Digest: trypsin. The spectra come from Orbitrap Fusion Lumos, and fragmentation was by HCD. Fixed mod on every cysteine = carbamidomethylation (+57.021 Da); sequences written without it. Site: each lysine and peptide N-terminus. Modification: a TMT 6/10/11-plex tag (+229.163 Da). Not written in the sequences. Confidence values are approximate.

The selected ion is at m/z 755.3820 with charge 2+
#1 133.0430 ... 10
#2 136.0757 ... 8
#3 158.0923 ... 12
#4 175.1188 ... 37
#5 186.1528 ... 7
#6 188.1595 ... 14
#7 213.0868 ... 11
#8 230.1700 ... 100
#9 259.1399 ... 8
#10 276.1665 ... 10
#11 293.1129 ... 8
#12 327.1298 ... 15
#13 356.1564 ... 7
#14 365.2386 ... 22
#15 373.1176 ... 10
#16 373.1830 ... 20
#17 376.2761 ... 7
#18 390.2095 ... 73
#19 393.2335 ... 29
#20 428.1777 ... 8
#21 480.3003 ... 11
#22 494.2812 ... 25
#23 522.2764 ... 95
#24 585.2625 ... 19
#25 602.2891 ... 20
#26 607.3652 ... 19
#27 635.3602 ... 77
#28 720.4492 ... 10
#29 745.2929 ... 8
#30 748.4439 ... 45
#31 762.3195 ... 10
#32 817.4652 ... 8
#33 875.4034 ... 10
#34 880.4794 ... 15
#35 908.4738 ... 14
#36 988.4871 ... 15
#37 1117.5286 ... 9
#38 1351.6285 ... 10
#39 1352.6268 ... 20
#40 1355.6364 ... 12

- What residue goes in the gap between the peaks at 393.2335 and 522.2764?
  That is a gap of 129.0429, so it matches glutamate (E) (residue mass 129.0426).

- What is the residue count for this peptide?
  Number of residues: 10.

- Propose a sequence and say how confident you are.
  YELLCPDNTR
Confidence in the match: 99%

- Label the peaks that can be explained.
  133.0430 [Imm-C(cam)]; 136.0757 [Imm-Y]; 158.0923 [y1-NH3]; 175.1188 [y1]; 213.0868 [int. PD]; 230.1700 [whole tag]; 259.1399 [y2-NH3]; 276.1665 [y2]; 327.1298 [int. PDN]; 365.2386 [a1]; 373.1176 [int. CPD]; 373.1830 [y3-NH3]; 390.2095 [y3]; 393.2335 [b1]; 428.1777 [int. PDNT]; 494.2812 [a2]; 522.2764 [b2]; 585.2625 [y5-NH3]; 602.2891 [y5]; 607.3652 [a3]; 635.3602 [b3]; 720.4492 [a4]; 745.2929 [y6-NH3]; 748.4439 [b4]; 762.3195 [y6]; 875.4034 [y7]; 880.4794 [a5]; 908.4738 [b5]; 988.4871 [y8]; 1117.5286 [y9]

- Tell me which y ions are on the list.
  y1, y2, y3, y5, y6, y7, y8 and y9.